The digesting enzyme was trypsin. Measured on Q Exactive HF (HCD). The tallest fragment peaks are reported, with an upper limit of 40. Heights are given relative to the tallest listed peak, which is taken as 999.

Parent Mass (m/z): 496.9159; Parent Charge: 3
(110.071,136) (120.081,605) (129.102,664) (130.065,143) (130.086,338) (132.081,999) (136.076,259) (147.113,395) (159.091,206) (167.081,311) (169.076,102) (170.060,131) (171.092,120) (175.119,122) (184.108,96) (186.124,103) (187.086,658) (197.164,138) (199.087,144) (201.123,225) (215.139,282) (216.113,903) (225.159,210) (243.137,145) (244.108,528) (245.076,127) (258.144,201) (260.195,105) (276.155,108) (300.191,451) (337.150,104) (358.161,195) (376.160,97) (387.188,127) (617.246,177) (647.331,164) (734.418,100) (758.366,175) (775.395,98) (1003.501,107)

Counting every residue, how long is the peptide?
It contains 12 residues.

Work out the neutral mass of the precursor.
It is 1487.726 Da, since (m/z − 1.00728) × 3 gives that value.

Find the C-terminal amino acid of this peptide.
The residue is lysine (K).

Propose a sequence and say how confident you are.
- GWIEDIQNKEEK	99%

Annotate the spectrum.
129.102 y1-H2O
130.086 y1-NH3
147.113 y1
159.091 imm. W
216.113 a2
244.108 b2
258.144 y2-H2O
276.155 y2
358.161 int(IED)
387.188 y3-H2O
647.331 y5
758.366 y6-NH3
775.395 y6
1003.501 y8

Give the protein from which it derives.
26S proteasome regulatory subunit p55, putative (PF3D7_1017900, Q8IJM0), residues 115 to 126.